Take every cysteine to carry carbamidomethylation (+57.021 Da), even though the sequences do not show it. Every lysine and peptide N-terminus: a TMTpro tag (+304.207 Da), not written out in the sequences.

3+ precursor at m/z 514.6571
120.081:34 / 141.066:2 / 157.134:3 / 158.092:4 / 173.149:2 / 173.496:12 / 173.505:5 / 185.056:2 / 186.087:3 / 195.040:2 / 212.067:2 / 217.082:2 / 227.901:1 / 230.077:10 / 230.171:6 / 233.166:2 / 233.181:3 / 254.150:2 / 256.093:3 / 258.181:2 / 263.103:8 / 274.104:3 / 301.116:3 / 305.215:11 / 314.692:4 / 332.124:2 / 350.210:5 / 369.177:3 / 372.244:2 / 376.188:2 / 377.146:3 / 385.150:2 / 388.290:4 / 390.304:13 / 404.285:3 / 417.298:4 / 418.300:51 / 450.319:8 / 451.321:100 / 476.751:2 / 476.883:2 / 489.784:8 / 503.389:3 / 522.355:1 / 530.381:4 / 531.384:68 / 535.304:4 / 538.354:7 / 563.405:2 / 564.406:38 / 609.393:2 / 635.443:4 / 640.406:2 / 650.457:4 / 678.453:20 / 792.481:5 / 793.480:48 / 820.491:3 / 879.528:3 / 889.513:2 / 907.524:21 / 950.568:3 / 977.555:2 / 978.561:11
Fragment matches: y1 = 451.321; y2 = 564.406; y3 = 635.443; b1 = 418.300; b2 = 531.384; b3 = 678.453; b4 = 793.480; b5 = 907.524; b6 = 978.561; b5-H2O = 889.513; a1 = 390.304; a2 = 503.389; a3 = 650.457; a5 = 879.528; a6 = 950.568; int. NA-CO = 158.092; int. NA = 186.087; int. DN = 230.077; int. FD = 263.103; int. DNA = 301.116; int. LFD = 376.188; int. FDN = 377.146; imm F = 120.081; whole tag = 305.215
Interpretation: ILFDNAIK (prob. 99%)
Modified residues: only the fixed ones; Elemental formula: C60[13C]14H122N12[15N]4O18; Precursor mass error: +1.3 ppm; Cleavages seen: 7 of 7; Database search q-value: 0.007; Protein: Asparagine synthetase [glutamine-hydrolyzing] (Asns, Q61024); Neutral mass: 1540.949 Da; Order not fixed by the main ion series: none

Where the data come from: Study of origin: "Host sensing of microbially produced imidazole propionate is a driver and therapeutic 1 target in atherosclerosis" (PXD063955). The sample comes from Mus musculus. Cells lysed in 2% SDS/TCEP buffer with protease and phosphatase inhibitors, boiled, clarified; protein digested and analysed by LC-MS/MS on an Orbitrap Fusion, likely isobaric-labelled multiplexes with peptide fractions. Protease: trypsin. Mass spectrometer Orbitrap Fusion, fragmentation HCD.